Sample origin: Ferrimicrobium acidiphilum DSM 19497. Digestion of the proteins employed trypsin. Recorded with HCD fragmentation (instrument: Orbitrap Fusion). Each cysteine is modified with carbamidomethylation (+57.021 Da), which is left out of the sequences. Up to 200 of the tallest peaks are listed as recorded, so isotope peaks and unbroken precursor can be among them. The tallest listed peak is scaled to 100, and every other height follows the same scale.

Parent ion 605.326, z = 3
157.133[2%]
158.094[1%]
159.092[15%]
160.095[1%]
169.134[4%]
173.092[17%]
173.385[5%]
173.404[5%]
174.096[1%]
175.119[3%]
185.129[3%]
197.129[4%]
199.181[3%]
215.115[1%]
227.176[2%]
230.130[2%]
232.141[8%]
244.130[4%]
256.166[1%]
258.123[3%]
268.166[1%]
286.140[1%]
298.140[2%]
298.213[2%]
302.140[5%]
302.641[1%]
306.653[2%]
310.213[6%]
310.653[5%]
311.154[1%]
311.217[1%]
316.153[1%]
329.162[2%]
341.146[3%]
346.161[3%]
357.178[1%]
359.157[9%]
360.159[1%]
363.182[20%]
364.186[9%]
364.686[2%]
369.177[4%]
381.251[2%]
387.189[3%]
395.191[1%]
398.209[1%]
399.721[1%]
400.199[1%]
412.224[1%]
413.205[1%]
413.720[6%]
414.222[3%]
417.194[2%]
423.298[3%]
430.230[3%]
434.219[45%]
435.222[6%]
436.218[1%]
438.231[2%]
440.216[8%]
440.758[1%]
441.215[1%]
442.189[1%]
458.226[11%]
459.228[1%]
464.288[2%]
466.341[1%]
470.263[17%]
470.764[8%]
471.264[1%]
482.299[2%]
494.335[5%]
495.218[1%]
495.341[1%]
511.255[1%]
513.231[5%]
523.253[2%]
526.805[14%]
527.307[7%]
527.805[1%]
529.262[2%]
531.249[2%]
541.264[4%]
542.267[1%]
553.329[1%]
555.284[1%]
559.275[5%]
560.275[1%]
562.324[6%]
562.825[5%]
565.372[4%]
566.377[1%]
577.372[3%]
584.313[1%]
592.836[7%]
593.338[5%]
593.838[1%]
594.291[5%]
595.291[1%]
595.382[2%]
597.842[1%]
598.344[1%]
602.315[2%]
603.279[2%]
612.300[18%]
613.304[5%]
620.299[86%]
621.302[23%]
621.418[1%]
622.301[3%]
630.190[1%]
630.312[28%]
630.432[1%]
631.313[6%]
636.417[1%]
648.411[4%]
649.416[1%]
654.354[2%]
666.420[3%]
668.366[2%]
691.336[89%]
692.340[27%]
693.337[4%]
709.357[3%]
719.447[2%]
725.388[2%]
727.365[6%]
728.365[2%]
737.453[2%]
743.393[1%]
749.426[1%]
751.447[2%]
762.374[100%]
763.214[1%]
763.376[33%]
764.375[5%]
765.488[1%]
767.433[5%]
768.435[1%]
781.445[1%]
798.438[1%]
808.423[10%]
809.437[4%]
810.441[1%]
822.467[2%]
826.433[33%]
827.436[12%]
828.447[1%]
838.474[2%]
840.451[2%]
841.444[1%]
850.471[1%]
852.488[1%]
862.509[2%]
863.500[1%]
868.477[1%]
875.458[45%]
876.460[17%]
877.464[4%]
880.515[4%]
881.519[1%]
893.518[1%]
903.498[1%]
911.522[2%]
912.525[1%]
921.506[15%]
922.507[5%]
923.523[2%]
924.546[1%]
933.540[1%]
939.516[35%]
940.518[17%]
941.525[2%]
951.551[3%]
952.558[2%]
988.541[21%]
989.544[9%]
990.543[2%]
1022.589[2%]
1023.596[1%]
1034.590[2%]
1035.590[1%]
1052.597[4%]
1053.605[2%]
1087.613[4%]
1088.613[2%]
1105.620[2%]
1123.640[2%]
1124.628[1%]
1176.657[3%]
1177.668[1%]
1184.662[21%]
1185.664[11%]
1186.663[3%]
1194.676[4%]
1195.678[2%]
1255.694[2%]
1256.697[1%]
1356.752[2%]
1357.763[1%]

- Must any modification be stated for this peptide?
  None.

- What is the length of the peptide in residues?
  Its length is 18 residues.

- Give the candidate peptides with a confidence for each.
  TAADVTAPVLLAAWAMGR
ID confidence: 99%

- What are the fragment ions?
  157.133 = int. LA-CO, 158.094 = y1-NH3, 159.092 = W immonium, 160.095 = W immonium isotope, 169.134 = int. PV-CO, 173.092 = b2, 174.096 = b2 isotope, 175.119 = y1, 185.129 = int. LA, 197.129 = int. PV, 199.181 = int. LL-CO, 215.115 = y2-NH3, 227.176 = int. LL, 230.130 = int. AW-CO, 232.141 = y2, 244.130 = b3, 256.166 = int. LAA, 258.123 = int. AW, 268.166 = int. APV, 286.140 = int. ADV, 298.140 = int. DVT-H2O, 298.213 = int. LLA, 302.140 = y5-NH3++, 302.641 = y5-NH3++ isotope, 310.213 = int. PVL, 310.653 = y5++, 311.154 = y5++ isotope, 311.217 = int. PVL isotope, 316.153 = int. DVT, 329.162 = int. AAW, 341.146 = b4-H2O, 357.178 = int. AADV, 359.157 = b4, 360.159 = b4 isotope, 363.182 = y3, 364.186 = y3 isotope, 381.251 = int. APVL, 387.189 = int. ADVT, 400.199 = int. AAWA, 417.194 = y4-NH3, 423.298 = int. PVLL, 430.230 = a5, 434.219 = y4, 435.222 = y4 isotope, 438.231 = y8++, 440.216 = b5-H2O, 441.215 = b5-H2O isotope, 458.226 = b5, 459.228 = b5 isotope, 494.335 = int. PVLLA, 495.341 = int. PVLLA isotope, 541.264 = b6-H2O, 542.267 = b6-H2O isotope, 559.275 = b6, 560.275 = b6 isotope, 565.372 = int. PVLLAA, 566.377 = int. PVLLAA isotope, 592.836 = y11++, 593.338 = y11++ isotope, 593.838 = y11++ 2nd isotope, 602.315 = a7, 612.300 = b7-H2O, 613.304 = b7-H2O isotope, 620.299 = y5, 621.302 = y5 isotope, 622.301 = y5 2nd isotope, 630.312 = b7, 631.313 = b7 isotope, 691.336 = y6, 692.340 = y6 isotope, 693.337 = y6 2nd isotope, 709.357 = b8-H2O, 727.365 = b8, 728.365 = b8 isotope, 762.374 = y7, 763.376 = y7 isotope, 764.375 = y7 2nd isotope, 798.438 = a9, 808.423 = b9-H2O, 826.433 = b9, 827.436 = b9 isotope, 828.447 = b9 2nd isotope, 875.458 = y8, 876.460 = y8 isotope, 877.464 = y8 2nd isotope, 911.522 = a10, 912.525 = a10 isotope, 921.506 = b10-H2O, 922.507 = b10-H2O isotope, 939.516 = b10, 940.518 = b10 isotope, 941.525 = b10 2nd isotope, 988.541 = y9, 989.544 = y9 isotope, 990.543 = y9 2nd isotope, 1034.590 = b11-H2O, 1035.590 = b11-H2O isotope, 1052.597 = b11, 1053.605 = b11 isotope, 1087.613 = y10, 1088.613 = y10 isotope, 1105.620 = b12-H2O, 1123.640 = b12, 1176.657 = b13-H2O, 1177.668 = b13-H2O isotope, 1184.662 = y11, 1185.664 = y11 isotope, 1186.663 = y11 2nd isotope, 1194.676 = b13, 1195.678 = b13 isotope, 1255.694 = y12, 1256.697 = y12 isotope, 1356.752 = y13, 1357.763 = y13 isotope

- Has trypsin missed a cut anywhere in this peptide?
  No, none.